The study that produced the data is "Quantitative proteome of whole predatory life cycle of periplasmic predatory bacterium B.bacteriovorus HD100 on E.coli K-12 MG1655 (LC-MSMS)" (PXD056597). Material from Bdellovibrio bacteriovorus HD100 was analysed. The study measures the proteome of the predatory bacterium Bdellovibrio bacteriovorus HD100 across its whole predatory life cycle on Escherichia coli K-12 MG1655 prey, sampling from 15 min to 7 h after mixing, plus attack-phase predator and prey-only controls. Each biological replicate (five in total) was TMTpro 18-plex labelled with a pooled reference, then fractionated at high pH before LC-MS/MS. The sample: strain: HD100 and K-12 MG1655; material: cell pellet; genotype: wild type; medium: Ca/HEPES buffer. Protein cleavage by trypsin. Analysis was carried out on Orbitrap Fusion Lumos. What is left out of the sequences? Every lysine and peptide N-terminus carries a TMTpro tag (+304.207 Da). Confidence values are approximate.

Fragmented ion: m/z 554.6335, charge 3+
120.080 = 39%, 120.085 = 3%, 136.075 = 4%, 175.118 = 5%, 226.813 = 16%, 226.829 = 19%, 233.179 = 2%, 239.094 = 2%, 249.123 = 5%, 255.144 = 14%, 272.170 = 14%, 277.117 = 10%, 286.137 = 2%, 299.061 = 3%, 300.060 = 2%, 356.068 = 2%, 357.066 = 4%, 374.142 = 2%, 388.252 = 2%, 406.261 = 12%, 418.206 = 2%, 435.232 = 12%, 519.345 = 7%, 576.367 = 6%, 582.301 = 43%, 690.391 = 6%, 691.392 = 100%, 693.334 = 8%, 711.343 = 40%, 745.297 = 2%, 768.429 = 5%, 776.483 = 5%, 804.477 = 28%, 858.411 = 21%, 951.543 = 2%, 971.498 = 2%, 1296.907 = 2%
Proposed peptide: TLGDLFEFYPR
Match confidence: leaning, 65%
Next best: TIGDLFEFYPR [doubtful, 35%]
Leucine and isoleucine cannot be told apart here.
Annotation, taking the likeliest candidate: 691.392: b4+, 582.301: y4+, 711.343: y5+, 120.080: immonium F, 804.477: b5+, 858.411: y6+, 255.144: y2-NH3+, 272.170: y2+, 406.261: b1+, 435.232: y3+, 277.117: int FE, 693.334: y5-H2O+, 519.345: b2+, 576.367: b3+, 249.123: int FE-CO, 776.483: a5+, 175.118: y1+, 136.075: immonium Y, 418.206: y3-NH3+, 286.137: int LGD, 971.498: y7+, 951.543: b6+